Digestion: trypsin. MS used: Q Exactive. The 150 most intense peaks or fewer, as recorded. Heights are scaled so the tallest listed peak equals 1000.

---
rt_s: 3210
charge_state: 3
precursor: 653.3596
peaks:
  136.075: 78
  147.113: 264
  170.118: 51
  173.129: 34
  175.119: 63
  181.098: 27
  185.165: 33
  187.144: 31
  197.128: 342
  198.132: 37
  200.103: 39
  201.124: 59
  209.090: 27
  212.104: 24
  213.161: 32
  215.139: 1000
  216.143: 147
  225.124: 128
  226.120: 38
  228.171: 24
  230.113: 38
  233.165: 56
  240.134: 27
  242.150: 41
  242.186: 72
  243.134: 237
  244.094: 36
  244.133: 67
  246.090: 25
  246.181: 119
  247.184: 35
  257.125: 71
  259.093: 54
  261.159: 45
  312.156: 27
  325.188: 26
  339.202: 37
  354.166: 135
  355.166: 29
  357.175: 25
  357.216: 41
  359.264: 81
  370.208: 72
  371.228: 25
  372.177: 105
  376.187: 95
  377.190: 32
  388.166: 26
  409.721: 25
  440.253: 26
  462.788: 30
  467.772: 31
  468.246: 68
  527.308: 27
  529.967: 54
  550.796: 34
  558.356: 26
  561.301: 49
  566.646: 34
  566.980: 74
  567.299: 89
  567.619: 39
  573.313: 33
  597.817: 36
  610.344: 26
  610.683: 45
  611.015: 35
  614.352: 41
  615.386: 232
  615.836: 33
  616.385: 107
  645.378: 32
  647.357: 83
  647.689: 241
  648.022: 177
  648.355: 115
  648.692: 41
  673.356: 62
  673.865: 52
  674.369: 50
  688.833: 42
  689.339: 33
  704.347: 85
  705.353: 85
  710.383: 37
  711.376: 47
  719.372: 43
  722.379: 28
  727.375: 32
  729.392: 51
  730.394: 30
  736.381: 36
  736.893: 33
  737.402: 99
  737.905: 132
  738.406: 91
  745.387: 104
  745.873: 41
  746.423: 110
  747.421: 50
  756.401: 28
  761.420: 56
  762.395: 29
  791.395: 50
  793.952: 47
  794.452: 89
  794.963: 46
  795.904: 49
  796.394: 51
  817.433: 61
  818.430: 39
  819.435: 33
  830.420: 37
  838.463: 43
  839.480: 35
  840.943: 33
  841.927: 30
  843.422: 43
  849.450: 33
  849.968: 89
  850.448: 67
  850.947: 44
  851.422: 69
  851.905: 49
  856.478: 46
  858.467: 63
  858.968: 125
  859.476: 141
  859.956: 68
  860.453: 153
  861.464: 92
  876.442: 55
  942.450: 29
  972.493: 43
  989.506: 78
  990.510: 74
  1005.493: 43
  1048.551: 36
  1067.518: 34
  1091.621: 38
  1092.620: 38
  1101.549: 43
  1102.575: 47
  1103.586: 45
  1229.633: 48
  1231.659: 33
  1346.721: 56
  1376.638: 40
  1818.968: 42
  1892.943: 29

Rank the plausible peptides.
{"EIELKDKLENMGAQLVK": "99%"}

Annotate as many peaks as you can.
147.113 (y1) | 246.181 (y2) | 359.264 (y3) | 558.356 (y5) | 615.386 (y6) | 746.423 (y7) | 860.453 (y8) | 989.506 (y9) | 1102.575 (y10) | 615.836 (y11^2+) | 673.356 (y12^2+) | 737.402 (y13^2+) | 793.952 (y14^2+) | 858.467 (y15^2+) | 610.344 (y16^3+) | 243.134 (b2) | 372.177 (b3) | 856.478 (b7) | 736.381 (b13^2+) | 228.171 (y2-18) | 729.392 (y7-17) | 843.422 (y8-17) | 972.493 (y9-17) | 849.450 (y15-18^2+) | 849.968 (y15-17^2+) | 225.124 (b2-18) | 354.166 (b3-18) | 710.383 (b6-18) | 838.463 (b7-18) | 597.817 (b10-18^2+) | 727.375 (b13-18^2+) | 791.395 (b14-18^2+) | 215.139 (a2) | 647.357 (precursor-18^3+) | 647.689 (precursor-17^3+) | 185.165 (int. LV-28) | 200.103 (int. AQ) | 213.161 (int. LV) | 242.150 (int. QL) | 242.186 (int. LK) | 244.094 (int. EN) | 246.090 (int. NM) | 257.125 (int. GAQ) | 357.175 (int. LEN) | 357.216 (int. LKD) | 370.208 (int. GAQL) | 371.228 (int. ELK) | 388.166 (int. MGAQ) | 216.143 (a2 isotope) | 247.184 (y2 isotope) | 355.166 (b3-18 isotope) | 610.683 (y16^3+ isotope) | 611.015 (y16^3+ 2nd isotope) | 616.385 (y6 isotope) | 648.022 (precursor-17^3+ isotope) | 648.355 (precursor-17^3+ 2nd isotope) | 648.692 (precursor-17^3+ 3rd isotope) | 730.394 (y7-17 isotope) | 737.905 (y13^2+ isotope) | 738.406 (y13^2+ 2nd isotope) | 747.421 (y7 isotope) | 794.452 (y14^2+ isotope) | 858.968 (y15^2+ isotope) | 859.476 (y15^2+ 2nd isotope) | 861.464 (y8 isotope) | 990.510 (y9 isotope) | 1103.586 (y10 isotope)